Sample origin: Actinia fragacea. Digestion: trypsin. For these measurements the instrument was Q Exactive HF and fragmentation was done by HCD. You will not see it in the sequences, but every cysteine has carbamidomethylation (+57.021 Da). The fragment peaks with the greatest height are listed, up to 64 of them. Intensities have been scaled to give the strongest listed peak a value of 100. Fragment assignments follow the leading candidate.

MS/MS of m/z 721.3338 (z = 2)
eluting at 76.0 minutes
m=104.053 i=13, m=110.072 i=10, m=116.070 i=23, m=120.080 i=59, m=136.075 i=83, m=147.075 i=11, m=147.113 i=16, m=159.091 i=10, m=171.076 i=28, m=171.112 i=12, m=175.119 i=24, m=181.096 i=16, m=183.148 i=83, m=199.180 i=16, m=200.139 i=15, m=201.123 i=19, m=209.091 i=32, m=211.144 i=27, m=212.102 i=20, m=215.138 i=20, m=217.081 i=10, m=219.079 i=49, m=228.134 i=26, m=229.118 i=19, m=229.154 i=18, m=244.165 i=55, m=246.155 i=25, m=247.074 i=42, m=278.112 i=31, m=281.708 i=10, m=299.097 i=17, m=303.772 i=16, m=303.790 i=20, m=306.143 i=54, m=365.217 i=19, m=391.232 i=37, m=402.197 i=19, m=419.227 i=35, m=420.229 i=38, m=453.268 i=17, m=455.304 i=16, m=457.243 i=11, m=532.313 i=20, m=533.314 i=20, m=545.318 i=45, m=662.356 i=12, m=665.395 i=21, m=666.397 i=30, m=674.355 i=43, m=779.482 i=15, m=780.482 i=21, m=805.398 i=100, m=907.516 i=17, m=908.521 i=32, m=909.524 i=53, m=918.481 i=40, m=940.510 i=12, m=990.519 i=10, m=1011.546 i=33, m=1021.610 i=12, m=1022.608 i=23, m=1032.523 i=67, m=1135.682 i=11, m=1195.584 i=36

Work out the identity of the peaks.
175.12 (y(1) +R), 246.16 (y(2) +A), 545.32 (y(4) +WI), 674.36 (y(5) +E), 805.40 (y(6) +M), 918.48 (y(7) +L), 1032.52 (y(8) +N), 1195.58 (y(9) +Y), 247.07 (b(2) +DM), 219.08 (a(2)), 104.05 (M immonium), 136.08 (Y immonium), 159.09 (W immonium)

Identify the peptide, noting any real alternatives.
{"DMYNLMEWIAR": "99%"}

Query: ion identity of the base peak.
It is y(6) at m/z 805.398: the last 6 residues (MEWIAR), charge 1+.